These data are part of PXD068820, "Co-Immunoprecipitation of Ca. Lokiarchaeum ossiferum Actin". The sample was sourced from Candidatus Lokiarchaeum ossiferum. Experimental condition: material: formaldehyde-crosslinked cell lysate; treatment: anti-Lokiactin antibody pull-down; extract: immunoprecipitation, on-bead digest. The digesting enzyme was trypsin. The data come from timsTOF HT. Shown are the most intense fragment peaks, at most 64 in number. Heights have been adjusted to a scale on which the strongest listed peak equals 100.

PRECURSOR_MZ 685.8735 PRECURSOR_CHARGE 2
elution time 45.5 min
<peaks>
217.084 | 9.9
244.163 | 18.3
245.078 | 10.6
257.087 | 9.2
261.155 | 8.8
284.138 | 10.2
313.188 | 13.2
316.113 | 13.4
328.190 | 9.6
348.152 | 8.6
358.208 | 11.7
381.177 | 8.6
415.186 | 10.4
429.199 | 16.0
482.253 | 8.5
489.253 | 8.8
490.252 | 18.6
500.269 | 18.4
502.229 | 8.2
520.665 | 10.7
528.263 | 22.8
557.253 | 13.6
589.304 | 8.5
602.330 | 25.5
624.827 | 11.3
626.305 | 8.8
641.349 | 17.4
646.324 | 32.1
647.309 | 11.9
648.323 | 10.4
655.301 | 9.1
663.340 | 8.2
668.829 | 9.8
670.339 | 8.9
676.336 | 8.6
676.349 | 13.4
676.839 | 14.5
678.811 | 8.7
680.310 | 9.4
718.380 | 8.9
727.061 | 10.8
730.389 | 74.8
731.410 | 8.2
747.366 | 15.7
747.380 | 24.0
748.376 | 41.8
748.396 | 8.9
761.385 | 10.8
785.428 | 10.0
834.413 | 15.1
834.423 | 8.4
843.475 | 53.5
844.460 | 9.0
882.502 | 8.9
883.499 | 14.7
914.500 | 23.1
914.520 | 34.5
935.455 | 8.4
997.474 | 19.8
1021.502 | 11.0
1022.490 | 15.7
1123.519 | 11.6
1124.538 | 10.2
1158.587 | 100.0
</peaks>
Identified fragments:
y2+ +PK	244.163
y3+ +N	358.208
y4+ +M	489.253
y5+ +L	602.330
y6+ +Q	730.389
y7+ +I	843.475
y8+ +A	914.520
y10+ +DE	1158.587
b3+ +VID	328.190
b5+ +EA	528.263
b6+ +I	641.349
b8+ +QL	882.502
a5+	500.269
AIQ internal	313.188
DEA internal	316.113
IDEA internal	429.199
Proposed sequence: VIDEAIQLMNPK
ID confidence: very strong
PTMs: none | Calculated monoisotopic mass: 1369.7275 Da | Observed mass: 1369.732 Da | Residues whose order the peaks leave open: V1-I2, P11-K12